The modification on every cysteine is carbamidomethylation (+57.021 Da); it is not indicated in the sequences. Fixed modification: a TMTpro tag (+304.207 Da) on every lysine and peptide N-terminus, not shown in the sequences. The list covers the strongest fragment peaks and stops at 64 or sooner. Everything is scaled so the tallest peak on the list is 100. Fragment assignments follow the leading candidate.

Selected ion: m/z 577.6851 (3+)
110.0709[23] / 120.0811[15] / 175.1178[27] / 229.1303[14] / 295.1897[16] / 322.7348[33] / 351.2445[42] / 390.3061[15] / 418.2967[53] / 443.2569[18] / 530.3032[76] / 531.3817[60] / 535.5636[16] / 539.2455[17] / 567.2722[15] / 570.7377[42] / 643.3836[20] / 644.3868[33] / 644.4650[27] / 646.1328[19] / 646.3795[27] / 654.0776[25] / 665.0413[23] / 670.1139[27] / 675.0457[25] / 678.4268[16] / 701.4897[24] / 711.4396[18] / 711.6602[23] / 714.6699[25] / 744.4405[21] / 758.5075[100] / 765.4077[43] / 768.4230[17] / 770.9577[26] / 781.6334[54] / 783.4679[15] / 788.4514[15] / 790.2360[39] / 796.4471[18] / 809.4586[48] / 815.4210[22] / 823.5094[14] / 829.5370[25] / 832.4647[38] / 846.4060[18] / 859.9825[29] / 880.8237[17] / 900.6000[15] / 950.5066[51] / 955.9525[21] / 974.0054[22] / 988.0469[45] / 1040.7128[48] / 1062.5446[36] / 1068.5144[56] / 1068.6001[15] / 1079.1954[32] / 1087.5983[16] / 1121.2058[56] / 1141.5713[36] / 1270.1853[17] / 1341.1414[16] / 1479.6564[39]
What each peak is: 175.1178 (y1); 390.3061 (a1); 418.2967 (b1); 530.3032 (y4); 531.3817 (b2); 643.3836 (y5); 644.4650 (b3); 701.4897 (b4); 744.4405 (y6); 758.5075 (b5); 829.5370 (b6); 900.6000 (b7); 1087.5983 (y11)
Best candidate: LLLGGAASTLLQNR - 99%
PTMs: only the fixed ones
Molecular formula: C70[13C]7H136N20[15N]2O22
Monoisotopic mass: 1730.0375 Da
Mass error: -2.3 ppm
Intensity explained: 25%
Backbone bonds with an ion: 11 of 13
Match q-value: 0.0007
Source protein: 2-hydroxyacyl-CoA lyase 2 (ILVBL, A1L0T0)
Protein positions: 144-157
Organism: Homo sapiens
Order not fixed by the main ion series: L11-N13

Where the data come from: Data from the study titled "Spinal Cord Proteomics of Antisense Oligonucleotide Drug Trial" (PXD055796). Sample organism: Homo sapiens. Sample details: run type: fraction series; material: spinal cord tissue; extract: high-pH reversed-phase peptide fraction; fraction: 43. Enzyme used for proteolysis: trypsin. MS2 spectra: HCD, acquired on Orbitrap Astral.